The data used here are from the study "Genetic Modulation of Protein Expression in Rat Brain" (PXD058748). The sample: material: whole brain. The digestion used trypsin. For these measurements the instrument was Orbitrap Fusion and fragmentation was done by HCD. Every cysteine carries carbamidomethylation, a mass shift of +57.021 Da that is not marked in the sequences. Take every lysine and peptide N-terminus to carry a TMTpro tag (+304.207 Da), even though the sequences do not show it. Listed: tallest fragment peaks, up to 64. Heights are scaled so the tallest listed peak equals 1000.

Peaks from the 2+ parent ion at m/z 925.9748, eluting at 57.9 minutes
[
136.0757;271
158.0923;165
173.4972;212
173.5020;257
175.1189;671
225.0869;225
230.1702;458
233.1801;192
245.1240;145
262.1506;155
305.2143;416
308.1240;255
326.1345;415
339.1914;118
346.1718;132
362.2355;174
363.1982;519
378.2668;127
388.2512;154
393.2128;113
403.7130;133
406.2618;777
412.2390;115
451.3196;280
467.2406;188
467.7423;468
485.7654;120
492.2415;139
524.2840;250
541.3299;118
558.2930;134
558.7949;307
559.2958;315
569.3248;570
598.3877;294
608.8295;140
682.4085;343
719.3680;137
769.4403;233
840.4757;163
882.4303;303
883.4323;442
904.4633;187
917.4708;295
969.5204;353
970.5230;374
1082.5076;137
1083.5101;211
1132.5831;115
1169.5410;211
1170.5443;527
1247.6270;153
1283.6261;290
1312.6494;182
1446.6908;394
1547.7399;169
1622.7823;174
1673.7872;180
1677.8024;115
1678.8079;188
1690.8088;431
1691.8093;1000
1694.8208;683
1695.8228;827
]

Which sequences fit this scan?
TYLSAEYNLETSR
Confidence: almost certain, 99%
Could also be: nothing close

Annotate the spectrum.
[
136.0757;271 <imm Y>
158.0923;165 <y1-NH3>
173.4972;212 <?>
173.5020;257 <?>
175.1189;671 <y1>
225.0869;225 <?>
230.1702;458 <?>
233.1801;192 <?>
245.1240;145 <y2-NH3>
262.1506;155 <y2>
305.2143;416 <whole tag>
308.1240;255 <?>
326.1345;415 <?>
339.1914;118 <?>
346.1718;132 <y3-NH3>
362.2355;174 <?>
363.1982;519 <y3>
378.2668;127 <a1>
388.2512;154 <?>
393.2128;113 <?>
403.7130;133 <?>
406.2618;777 <b1>
412.2390;115 <?>
451.3196;280 <?>
467.2406;188 <?>
467.7423;468 <?>
485.7654;120 <?>
492.2415;139 <y4>
524.2840;250 <?>
541.3299;118 <a2>
558.2930;134 <?>
558.7949;307 <?>
559.2958;315 <?>
569.3248;570 <b2>
598.3877;294 <?>
608.8295;140 <?>
682.4085;343 <b3>
719.3680;137 <y6>
769.4403;233 <b4>
840.4757;163 <b5>
882.4303;303 <y7>
883.4323;442 <?>
904.4633;187 <?>
917.4708;295 <precursor-NH3++>
969.5204;353 <b6>
970.5230;374 <b6 M+1>
1082.5076;137 <y9>
1083.5101;211 <?>
1132.5831;115 <b7>
1169.5410;211 <y10>
1170.5443;527 <?>
1247.6270;153 <?>
1283.6261;290 <?>
1312.6494;182 <?>
1446.6908;394 <?>
1547.7399;169 <?>
1622.7823;174 <?>
1673.7872;180 <?>
1677.8024;115 <?>
1678.8079;188 <?>
1690.8088;431 <?>
1691.8093;1000 <?>
1694.8208;683 <?>
1695.8228;827 <?>
]

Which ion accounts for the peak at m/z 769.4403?
The ion observed at m/z 769.4403 is b4. It represents the first 4 residues (TYLS), charge 1+.

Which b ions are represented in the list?
b1, b2, b3, b4, b5, b6 and b7.